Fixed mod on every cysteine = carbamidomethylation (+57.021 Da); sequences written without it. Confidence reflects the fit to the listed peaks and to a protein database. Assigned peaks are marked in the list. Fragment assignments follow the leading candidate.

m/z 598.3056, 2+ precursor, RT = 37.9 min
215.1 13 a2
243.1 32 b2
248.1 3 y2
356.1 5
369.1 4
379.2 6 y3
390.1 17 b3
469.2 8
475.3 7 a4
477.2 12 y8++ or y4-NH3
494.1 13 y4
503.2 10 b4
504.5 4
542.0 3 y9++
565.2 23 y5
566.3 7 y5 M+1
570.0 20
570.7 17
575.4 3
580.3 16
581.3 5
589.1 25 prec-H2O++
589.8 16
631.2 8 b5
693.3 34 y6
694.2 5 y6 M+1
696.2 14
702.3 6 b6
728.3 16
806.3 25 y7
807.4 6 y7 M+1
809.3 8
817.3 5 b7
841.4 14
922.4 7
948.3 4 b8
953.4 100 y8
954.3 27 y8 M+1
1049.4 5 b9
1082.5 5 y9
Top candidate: IEFLQADMTK
Probability correct: 0.99
Other contenders: none found
Modifications: none
Calculated mass: 1194.5955 Da
Matched intensity: 72%
Observed mass: 1194.597 Da
Termini: one end was not made by the enzyme

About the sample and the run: Experimental condition: run type: standard; material: synthetic tryptic peptide pool. Which instrument and fragmentation? Orbitrap Fusion ETD and CID. Fragment m/z values are accurate only to about 0.5. Source: synthetic peptides.